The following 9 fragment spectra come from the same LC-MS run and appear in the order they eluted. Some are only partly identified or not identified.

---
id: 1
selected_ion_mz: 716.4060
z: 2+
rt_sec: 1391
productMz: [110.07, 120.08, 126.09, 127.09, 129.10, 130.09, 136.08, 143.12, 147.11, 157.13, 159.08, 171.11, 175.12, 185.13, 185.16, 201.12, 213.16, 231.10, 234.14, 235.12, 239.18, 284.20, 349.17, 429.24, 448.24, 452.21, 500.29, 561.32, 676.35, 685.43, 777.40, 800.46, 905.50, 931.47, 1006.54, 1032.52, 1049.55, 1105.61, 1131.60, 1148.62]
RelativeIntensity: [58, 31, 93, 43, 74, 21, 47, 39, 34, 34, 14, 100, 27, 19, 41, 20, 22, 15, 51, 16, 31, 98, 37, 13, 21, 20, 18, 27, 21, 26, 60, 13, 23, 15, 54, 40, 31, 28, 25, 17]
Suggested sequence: VAIVTK[+43.0058]TDLVDSK
Conf.: 85%
Close rivals: anything else [15%]
Peak assignments: y1-H2O+ = 129.10; y1-NH3+ = 130.09; a2+ = 143.12; y1+ = 147.11; internal AI-CO = 157.13; b2+ = 171.11; internal AI = 185.13; internal IV-CO = 185.16; internal VT = 201.12; internal IV = 213.16; y2+ = 234.14; b3+ = 284.20; y3+ = 349.17; y4+ = 448.24; y5+ = 561.32; y6+ = 676.35; y7+ = 777.40; y8-NH3+ = 931.47; y9-NH3+ = 1032.52; y9+ = 1049.55; y10+ = 1148.62

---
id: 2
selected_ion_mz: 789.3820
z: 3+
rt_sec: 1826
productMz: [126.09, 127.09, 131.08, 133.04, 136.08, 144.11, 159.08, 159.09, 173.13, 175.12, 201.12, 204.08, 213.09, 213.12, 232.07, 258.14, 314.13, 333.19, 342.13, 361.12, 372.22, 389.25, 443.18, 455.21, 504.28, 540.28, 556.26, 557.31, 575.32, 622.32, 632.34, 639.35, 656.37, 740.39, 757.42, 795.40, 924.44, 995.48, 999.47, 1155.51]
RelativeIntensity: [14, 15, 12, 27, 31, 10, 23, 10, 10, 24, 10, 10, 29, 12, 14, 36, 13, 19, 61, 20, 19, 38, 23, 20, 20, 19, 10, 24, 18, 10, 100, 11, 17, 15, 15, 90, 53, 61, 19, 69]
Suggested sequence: SLK[+43.0058]NAVTPDEIC[+57.0215]AEYGADTLR
Conf.: 90%
Close rivals: nothing close
Peak assignments: imm C(cam) = 133.04; imm Y = 136.08; a2+ = 173.13; y1+ = 175.12; b2+ = 201.12; internal C[+57.0215]A-CO = 204.08; internal PD = 213.09; internal C[+57.0215]A = 232.07; internal TPD = 314.13; internal PDE = 342.13; internal C[+57.0215]AE = 361.12; b3+ = 372.22; y3+ = 389.25; internal TPDE = 443.18; internal PDEI = 455.21; y4+ = 504.28; b5-NH3+ = 540.28; b5+ = 557.31; y5+ = 575.32; y6+ = 632.34; b6-NH3+ = 639.35; b6+ = 656.37; b7-NH3+ = 740.39; b7+ = 757.42; y7+ = 795.40; y8+ = 924.44; y9+ = 995.48; y10+ = 1155.51

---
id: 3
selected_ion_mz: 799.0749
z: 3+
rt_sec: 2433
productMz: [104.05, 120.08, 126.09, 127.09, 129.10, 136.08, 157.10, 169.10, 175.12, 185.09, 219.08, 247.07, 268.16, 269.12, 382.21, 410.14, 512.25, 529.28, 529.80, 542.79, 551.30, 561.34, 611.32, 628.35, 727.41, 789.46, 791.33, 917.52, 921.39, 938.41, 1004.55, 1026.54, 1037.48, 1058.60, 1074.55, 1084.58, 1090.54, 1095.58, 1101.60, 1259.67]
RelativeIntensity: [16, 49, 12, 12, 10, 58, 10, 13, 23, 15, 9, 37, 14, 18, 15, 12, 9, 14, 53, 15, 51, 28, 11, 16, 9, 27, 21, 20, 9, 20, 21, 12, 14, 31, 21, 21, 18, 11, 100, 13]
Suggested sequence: none found

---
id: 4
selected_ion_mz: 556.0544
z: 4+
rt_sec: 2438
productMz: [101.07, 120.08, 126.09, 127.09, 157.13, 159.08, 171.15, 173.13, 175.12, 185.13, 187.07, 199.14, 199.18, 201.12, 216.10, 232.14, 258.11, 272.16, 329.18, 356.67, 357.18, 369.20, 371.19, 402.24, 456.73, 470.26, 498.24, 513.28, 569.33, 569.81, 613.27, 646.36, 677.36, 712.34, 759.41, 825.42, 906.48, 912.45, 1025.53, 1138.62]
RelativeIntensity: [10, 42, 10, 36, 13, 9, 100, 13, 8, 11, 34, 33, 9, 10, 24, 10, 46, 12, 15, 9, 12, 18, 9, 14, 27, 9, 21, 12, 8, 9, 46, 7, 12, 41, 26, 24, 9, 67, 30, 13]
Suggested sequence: VVGEALAGK[+42.0106]SQLLSLVDEHGR picked at isotope +1
Conf.: 99%
Close rivals: nothing close
Peak assignments: imm Q = 101.07; imm K(ac)-NH3 = 126.09; internal AL-CO = 157.13; internal GE-CO = 159.08; a2+ = 171.15; internal LS-CO = 173.13; y1+ = 175.12; internal AL = 185.13; internal GE = 187.07; b2+ = 199.14; internal LS = 201.12; internal SQ = 216.10; y2+ = 232.14; internal GEA = 258.11; internal SQL = 329.18; y6++ = 356.67; internal VGEA = 357.18; y3+ = 369.20; internal GEAL = 371.19; y8++ = 456.73; y4+ = 498.24; y9++ = 513.28; b6+ = 569.33; y10++ = 569.81; y5+ = 613.27; b13-NH3++ = 646.36; y12++ = 677.36; y6+ = 712.34; y7+ = 825.42; y8+ = 912.45; y9+ = 1025.53; y10+ = 1138.62

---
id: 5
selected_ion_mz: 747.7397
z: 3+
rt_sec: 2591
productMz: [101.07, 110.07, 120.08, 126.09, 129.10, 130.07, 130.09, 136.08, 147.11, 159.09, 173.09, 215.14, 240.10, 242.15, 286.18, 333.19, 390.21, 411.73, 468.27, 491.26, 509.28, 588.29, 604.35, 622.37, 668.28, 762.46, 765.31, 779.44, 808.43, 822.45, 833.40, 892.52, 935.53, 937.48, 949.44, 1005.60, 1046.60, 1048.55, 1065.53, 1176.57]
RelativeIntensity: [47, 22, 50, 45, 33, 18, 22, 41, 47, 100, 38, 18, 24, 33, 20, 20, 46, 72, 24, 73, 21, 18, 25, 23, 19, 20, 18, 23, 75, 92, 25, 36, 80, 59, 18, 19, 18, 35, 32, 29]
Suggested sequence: IK[+43.0058]SHIAEILQQEGFITGWK
Conf.: 80%
Close rivals: [+43.0058]-IKSHIAEILQQEGFITGWK [10%]
Peak assignments, assuming the first: imm Q = 101.07; imm H = 110.07; imm F = 120.08; y1-H2O+ = 129.10; y1-NH3+ = 130.09; y1+ = 147.11; imm W = 159.09; internal IT = 215.14; internal LQ = 242.15; y2+ = 333.19; y3+ = 390.21; b7++ = 411.73; b8++ = 468.27; y4+ = 491.26; b4+ = 509.28; y10-H2O++ = 588.29; y5+ = 604.35; b5+ = 622.37; y7+ = 808.43; b7+ = 822.45; b8+ = 935.53; y8+ = 937.48; y9+ = 1065.53; y10-NH3+ = 1176.57

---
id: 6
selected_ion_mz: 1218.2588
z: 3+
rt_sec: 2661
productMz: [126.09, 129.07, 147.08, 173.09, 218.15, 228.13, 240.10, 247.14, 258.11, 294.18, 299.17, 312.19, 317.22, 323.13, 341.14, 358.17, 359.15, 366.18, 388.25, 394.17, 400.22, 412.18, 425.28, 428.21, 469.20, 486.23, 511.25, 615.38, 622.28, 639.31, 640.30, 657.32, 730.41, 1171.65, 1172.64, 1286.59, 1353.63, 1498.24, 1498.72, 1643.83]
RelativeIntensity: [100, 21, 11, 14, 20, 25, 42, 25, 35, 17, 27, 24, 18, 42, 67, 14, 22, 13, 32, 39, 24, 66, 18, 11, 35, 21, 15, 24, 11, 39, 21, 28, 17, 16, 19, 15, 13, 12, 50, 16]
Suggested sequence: EQTAGK[+42.0106]PTLIYFGYTHC[+57.0215]PDVC[+57.0215]PLTMN[+0.9840]NIAVAK
Conf.: 85%
Close rivals: anything else [15%]
Peak assignments: imm K(ac)-NH3 = 126.09; internal AG = 129.07; internal TA = 173.09; y2+ = 218.15; internal GK[+42.0106] = 228.13; b2-H2O+ = 240.10; b2+ = 258.11; internal PTL-H2O = 294.18; internal AGK[+42.0106] = 299.17; internal PTL = 312.19; y3+ = 317.22; b3-H2O+ = 341.14; internal QTAG = 358.17; b3+ = 359.15; y4+ = 388.25; internal TAGK[+42.0106] = 400.22; b4-H2O+ = 412.18; internal PTLI = 425.28; b8++ = 428.21; b5-H2O+ = 469.20; y6+ = 615.38; b6-H2O+ = 639.31; b6-NH3+ = 640.30; b6+ = 657.32; y7+ = 730.41; y11+ = 1172.64; y22++ = 1286.59; y26++ = 1498.72; y15+ = 1643.83

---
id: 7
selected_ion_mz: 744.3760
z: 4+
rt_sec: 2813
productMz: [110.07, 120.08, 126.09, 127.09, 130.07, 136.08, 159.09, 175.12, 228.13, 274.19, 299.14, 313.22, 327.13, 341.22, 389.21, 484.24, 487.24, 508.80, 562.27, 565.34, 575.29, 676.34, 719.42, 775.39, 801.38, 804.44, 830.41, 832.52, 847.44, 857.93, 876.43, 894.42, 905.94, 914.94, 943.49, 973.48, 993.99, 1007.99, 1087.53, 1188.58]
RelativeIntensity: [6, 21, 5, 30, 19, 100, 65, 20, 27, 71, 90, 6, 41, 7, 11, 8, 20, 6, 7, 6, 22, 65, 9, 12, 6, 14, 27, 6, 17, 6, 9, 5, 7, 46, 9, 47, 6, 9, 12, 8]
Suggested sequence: GGLLNEDVHSVHSPSLADWLK[+42.0106]TWDVR picked at isotope +1
Conf.: 90%
Close rivals: nothing close
Peak assignments: imm H = 110.07; imm K(ac)-NH3 = 126.09; imm W = 159.09; y1+ = 175.12; b3+ = 228.13; y2+ = 274.19; a4+ = 313.22; b4+ = 341.22; y3+ = 389.21; internal PSLAD = 484.24; y4+ = 575.29; y5+ = 676.34; b18-H2O++ = 905.94; b18++ = 914.94; b19++ = 1007.99

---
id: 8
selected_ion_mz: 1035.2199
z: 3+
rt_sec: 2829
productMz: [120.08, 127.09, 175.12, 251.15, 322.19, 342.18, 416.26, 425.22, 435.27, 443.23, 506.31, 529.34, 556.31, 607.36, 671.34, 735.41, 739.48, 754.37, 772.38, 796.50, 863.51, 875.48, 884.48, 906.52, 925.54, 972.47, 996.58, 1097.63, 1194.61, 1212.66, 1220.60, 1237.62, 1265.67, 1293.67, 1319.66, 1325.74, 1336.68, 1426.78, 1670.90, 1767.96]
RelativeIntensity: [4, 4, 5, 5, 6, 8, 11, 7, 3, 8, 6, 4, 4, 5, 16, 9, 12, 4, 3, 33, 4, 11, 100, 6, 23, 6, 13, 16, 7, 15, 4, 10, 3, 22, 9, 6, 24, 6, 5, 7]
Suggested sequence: IHALATGAK[+43.0058]SDEVPPFTLDTAEGPLLGALR
Conf.: 90%
Close rivals: nothing close
Peak assignments: imm F = 120.08; y1+ = 175.12; b2+ = 251.15; b3+ = 322.19; internal PPF = 342.18; y4+ = 416.26; b4+ = 435.27; internal PPFT = 443.23; b5+ = 506.31; y5+ = 529.34; internal PPFTL = 556.31; b6+ = 607.36; internal PPFTLD = 671.34; b8+ = 735.41; y7+ = 739.48; y8+ = 796.50; y17-H2O++ = 875.48; y17++ = 884.48; b9+ = 906.52; y9+ = 925.54; y10+ = 996.58; y11+ = 1097.63; y12+ = 1212.66; b12-NH3+ = 1220.60; b12+ = 1237.62; b13-NH3+ = 1319.66; y13+ = 1325.74; b13+ = 1336.68; y14+ = 1426.78; y16+ = 1670.90; y17+ = 1767.96

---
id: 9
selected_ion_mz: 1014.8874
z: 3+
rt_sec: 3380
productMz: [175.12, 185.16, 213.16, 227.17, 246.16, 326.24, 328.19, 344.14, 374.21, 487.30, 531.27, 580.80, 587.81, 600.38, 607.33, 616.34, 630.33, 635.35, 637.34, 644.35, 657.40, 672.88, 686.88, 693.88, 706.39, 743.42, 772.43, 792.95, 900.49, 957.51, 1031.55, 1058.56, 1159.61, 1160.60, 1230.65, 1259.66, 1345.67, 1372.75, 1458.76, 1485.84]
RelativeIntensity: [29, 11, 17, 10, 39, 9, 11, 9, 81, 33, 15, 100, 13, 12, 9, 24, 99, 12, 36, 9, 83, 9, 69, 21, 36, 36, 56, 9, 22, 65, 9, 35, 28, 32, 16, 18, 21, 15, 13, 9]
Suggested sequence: VVEK[+42.0106]HAPLDEVLLVLDATTGQN[+0.9840]GLIQAR
Conf.: 90%
Close rivals: nothing close
Peak assignments: y1+ = 175.12; internal VL-CO = 185.16; internal VL = 213.16; internal LL = 227.17; y2+ = 246.16; internal VLL = 326.24; b3+ = 328.19; internal DEV = 344.14; y3+ = 374.21; y4+ = 487.30; b10++ = 580.80; y5+ = 600.38; b11++ = 630.33; b5+ = 635.35; y6+ = 657.40; b12++ = 686.88; b6+ = 706.39; b13++ = 743.42; y7+ = 772.43; b14++ = 792.95; y8+ = 900.49; y9+ = 957.51; b9+ = 1031.55; y10+ = 1058.56; y11+ = 1159.61; b10+ = 1160.60; y12+ = 1230.65; b11+ = 1259.66; y13+ = 1345.67; b12+ = 1372.75; y14+ = 1458.76; b13+ = 1485.84

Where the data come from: Sample: Streptomyces coelicolor. The study maps lysine acetylation and succinylation in Streptomyces coelicolor and tests how deleting the sirtuin-type deacylases CobB1 and CobB2 changes them. Wild type was profiled for the acetylome, and wild type, ∆SccobB1 and ∆SccobB2 were quantified in three biological replicates after antibody enrichment of acetylated or succinylated peptides. Sample conditions: strain: M145; material: mycelium cells; medium: TSB with 50 mM glucose; time: log phase, 2 days. Proteins were proteolysed with trypsin. Acquisition details: instrument Q Exactive HF-X, fragmentation HCD.